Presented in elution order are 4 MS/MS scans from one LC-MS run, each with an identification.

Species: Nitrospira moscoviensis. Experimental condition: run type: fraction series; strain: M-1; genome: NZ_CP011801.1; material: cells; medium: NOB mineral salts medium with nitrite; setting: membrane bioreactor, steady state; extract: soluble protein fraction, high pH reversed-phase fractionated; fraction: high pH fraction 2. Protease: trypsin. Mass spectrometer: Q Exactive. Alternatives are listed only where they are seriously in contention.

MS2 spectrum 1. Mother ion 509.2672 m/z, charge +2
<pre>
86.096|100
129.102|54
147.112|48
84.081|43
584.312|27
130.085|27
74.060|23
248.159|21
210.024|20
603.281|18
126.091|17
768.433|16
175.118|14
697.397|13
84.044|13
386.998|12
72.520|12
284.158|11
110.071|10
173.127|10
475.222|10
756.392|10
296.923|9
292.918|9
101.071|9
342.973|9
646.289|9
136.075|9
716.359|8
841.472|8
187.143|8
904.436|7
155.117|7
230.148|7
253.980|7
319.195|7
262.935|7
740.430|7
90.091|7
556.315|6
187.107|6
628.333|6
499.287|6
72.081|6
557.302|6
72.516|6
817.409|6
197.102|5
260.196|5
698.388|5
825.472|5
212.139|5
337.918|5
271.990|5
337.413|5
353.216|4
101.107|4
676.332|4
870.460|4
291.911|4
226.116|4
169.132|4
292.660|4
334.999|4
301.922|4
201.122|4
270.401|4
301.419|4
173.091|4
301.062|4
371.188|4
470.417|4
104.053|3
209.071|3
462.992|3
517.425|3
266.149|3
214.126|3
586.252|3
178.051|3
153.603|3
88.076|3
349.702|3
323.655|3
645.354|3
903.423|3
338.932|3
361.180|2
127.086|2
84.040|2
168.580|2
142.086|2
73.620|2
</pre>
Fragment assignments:
  175.118 y1 +R
  361.180 y3 +AD
  475.222 y4 +N
  603.281 y5 +Q
  716.359 y6 +I
  817.409 y7 +T
  904.436 y8 +S
  201.122 b2 +LS
  586.252 y5-NH3
  284.158 b3-H2O
  173.127 a2
  74.060 imm. T
  84.044 imm. Q-NH3
  86.096 imm. L/I
  101.071 imm. Q
Proposed sequence: LSTIQNADR - very strong, 99%
Precursor mass error: -5.1 ppm
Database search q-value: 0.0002
Protein: Lipid A export ATP-binding/permease protein MsbA (msbA, A0A0K2GGG4)
Stretches of unproven order: A7-D8

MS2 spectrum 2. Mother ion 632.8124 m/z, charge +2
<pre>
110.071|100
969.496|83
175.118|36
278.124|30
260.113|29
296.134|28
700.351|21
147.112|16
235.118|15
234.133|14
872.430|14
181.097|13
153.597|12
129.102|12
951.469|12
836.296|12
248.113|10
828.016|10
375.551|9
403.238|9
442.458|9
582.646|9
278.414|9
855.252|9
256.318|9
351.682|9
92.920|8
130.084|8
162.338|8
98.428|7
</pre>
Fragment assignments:
  175.118 y1 +R
  969.496 y9
  296.134 b3 +ASH
  278.124 b3-H2O
  235.118 int HP
  110.071 imm. H
Proposed sequence: ASHPTAPAEIDR - strong, 90%
Precursor mass error: -8.3 ppm
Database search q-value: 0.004
Protein: TolB protein (NITMOv2_4438, A0A0K2GJK9)
Stretches of unproven order: A1-H3, P4-D11

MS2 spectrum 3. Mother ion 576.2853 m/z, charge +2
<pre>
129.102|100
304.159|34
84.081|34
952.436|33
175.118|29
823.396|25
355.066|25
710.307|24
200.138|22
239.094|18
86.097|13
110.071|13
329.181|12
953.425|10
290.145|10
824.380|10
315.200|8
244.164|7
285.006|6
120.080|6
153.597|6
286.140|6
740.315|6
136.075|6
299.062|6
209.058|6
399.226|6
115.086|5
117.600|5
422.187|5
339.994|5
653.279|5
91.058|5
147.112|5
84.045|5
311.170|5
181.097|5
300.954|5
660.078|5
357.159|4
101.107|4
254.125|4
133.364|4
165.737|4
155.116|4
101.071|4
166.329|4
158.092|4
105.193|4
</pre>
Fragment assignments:
  175.118 y1 +R
  304.159 y2 +E
  653.279 y5 +FSD
  710.307 y6 +G
  823.396 y7 +L
  952.436 y8 +E
  200.138 b2 +AK
  329.181 b3 +E
  158.092 y1-NH3
  311.170 b3-H2O
  84.045 imm. E-H2O
  84.081 imm. K-NH3
  86.097 imm. L/I
  101.107 imm. K
  120.080 imm. F
Proposed sequence: AKELGFSDER - very strong, 99%
Precursor mass error: -5.0 ppm
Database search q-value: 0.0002
Protein: Carbamoyl phosphate synthase large chain (carB, A0A0K2GFT3)
Stretches of unproven order: A1-K2, F6-D8

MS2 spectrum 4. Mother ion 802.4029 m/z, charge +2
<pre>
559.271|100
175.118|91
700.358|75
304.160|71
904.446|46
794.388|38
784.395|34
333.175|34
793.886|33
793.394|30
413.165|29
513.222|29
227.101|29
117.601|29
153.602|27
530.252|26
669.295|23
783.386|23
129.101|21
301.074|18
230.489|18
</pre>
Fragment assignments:
  175.118 y1 +R
  304.160 y2 +E
  530.252 y4 +PE
  700.358 y6 +GL
  904.446 b7
  793.394 parent-H2O(2+)
  793.886 parent-NH3(2+)
  227.101 int PE
  794.388 parent-NH3(2+) 13C
Proposed sequence: QVLYREDGLPEER - strong, 90%
Precursor mass error: -5.6 ppm
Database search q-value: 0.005
Protein: Protein translocase subunit SecA (secA, A0A0K2G7Q5)
Stretches of unproven order: Q1-D7, G8-L9, P10-E11